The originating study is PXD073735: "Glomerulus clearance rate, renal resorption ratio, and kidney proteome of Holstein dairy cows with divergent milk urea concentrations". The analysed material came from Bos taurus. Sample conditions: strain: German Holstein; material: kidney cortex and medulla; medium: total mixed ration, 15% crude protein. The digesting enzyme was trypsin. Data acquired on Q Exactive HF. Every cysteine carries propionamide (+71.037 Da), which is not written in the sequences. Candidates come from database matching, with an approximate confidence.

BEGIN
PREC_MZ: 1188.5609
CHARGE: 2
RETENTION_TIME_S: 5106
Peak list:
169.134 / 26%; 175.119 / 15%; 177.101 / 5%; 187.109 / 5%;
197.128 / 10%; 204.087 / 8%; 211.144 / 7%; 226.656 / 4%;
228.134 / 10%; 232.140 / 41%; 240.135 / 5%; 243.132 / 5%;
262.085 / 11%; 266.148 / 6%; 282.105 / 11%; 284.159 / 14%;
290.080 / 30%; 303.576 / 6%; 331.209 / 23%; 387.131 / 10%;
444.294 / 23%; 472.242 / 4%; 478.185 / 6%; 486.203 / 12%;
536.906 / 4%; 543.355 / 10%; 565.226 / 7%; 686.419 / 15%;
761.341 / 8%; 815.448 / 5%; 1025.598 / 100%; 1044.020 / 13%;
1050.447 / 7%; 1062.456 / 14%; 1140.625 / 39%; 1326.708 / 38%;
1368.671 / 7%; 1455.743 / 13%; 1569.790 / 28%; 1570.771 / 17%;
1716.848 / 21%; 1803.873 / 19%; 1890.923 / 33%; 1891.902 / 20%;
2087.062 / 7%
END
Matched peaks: 1025.60 -> y9, 232.14 -> y2, 1140.63 -> y10, 1326.71 -> y11, 1890.92 -> y16, 290.08 -> b2, 1569.79 -> y13, 169.13 -> internal-PV-CO, 444.29 -> y4, 331.21 -> y3, 1716.85 -> y14, 1803.87 -> y15, 175.12 -> y1, 686.42 -> y6, 284.16 -> internal-PVS, 1044.02 -> y18++, 1455.74 -> y12, 486.20 -> b4, 262.09 -> a2, 197.13 -> internal-PV, 543.36 -> y5, 387.13 -> b3, 2087.06 -> y18, 211.14 -> internal-PL, 266.15 -> internal-PVS-H2O, 243.13 -> internal-LE, 815.45 -> y7, 187.11 -> internal-VS
Candidate: DCPVSSFNEWDPLEE(me)VIVGR (0.90)
Formula: C105H158N26O35S; Mass error: -1.3 ppm; Intensity explained: 80%; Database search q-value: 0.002; Residues whose order the peaks leave open: D1-C2, P12-L13